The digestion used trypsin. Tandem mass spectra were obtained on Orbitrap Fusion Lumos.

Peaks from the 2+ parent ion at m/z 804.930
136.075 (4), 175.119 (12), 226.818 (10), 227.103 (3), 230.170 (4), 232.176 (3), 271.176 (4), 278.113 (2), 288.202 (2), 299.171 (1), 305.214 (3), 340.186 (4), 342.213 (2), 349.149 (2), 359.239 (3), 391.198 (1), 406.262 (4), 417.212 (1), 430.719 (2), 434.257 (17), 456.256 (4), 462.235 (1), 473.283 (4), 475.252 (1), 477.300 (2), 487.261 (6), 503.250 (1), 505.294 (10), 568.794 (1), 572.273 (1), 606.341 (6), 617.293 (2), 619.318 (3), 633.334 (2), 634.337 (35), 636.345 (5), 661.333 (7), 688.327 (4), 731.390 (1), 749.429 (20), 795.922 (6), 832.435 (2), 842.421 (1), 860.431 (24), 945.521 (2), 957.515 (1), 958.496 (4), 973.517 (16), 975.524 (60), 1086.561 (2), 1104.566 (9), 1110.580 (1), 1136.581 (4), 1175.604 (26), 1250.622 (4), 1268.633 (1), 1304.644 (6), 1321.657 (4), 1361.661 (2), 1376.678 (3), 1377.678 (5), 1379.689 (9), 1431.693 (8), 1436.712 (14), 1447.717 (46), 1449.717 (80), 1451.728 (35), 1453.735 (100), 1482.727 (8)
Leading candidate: (tmtpro)-EAEPEIYNAIR - near certain
Mods: a TMTpro tag on the N-terminus
Elemental formula: C65[13C]7H114N16[15N]2O23
Calculated monoisotopic mass: 1607.8480 Da
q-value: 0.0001
Measured neutral mass: 1607.845 Da
Residues the ladder does not order: none
Ions assigned: {"imm. Y": 136.075, "y1+": 175.119, "EP internal": 227.103, "y2-NH3+": 271.176, "YN internal": 278.113, "y2+": 288.202, "NAI internal": 299.171, "cleaved tag": 305.214, "PEI internal": 340.186, "y3-NH3+": 342.213, "YNA internal": 349.149, "y3+": 359.239, "IYN internal": 391.198, "a1+": 406.262, "b1+": 434.257, "y4-NH3+": 456.256, "IYNA internal": 462.235, "y4+": 473.283, "a2+": 477.300, "PEIY internal": 503.250, "b2+": 505.294, "a3+": 606.341, "PEIYN internal": 617.293, "y5-NH3+": 619.318, "b3+": 634.337, "y5+": 636.345, "PEIYNA internal": 688.327, "b4+": 731.390, "y6+": 749.429, "prec-H2O++": 795.922, "a5+": 832.435, "b5-H2O+": 842.421, "b5+": 860.431, "a6+": 945.521, "y8-H2O+": 957.515, "y8-NH3+": 958.496, "b6+": 973.517, "y8+": 975.524, "y9-H2O+": 1086.561, "y9+": 1104.566, "b7+": 1136.581, "y10+": 1175.604, "b8+": 1250.622, "b9+": 1321.657}